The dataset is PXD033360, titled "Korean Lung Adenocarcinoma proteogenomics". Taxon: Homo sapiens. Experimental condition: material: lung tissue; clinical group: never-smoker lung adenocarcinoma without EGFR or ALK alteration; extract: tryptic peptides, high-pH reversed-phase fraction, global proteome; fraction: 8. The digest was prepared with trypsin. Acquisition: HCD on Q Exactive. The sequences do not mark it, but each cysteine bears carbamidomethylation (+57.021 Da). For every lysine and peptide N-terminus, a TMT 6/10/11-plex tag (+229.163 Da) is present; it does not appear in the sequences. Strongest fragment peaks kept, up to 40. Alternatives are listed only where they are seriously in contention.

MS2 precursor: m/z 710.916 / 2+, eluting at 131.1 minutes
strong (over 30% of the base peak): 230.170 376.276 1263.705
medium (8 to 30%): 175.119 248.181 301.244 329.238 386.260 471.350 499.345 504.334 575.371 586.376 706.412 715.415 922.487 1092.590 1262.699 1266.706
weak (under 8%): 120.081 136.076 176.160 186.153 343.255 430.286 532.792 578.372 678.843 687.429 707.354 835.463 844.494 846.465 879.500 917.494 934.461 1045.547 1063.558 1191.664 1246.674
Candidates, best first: {"VGLSEMAQK": "secure"}
Share of listed intensity explained: 67%
Cleavages seen: 8 of 8
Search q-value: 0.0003
Neutral mass: 1419.817 Da
Residues whose order the peaks leave open: none
Identified fragments: 376.276 -> y1; 504.334 -> y2; 575.371 -> y3; 706.412 -> y4; 922.487 -> y6; 1092.590 -> y8; 329.238 -> b1; 386.260 -> b2; 499.345 -> b3; 586.376 -> b4; 715.415 -> b5; 846.465 -> b6; 917.494 -> b7; 1045.547 -> b8; 301.244 -> a1; 471.350 -> a3; 230.170 -> intact tag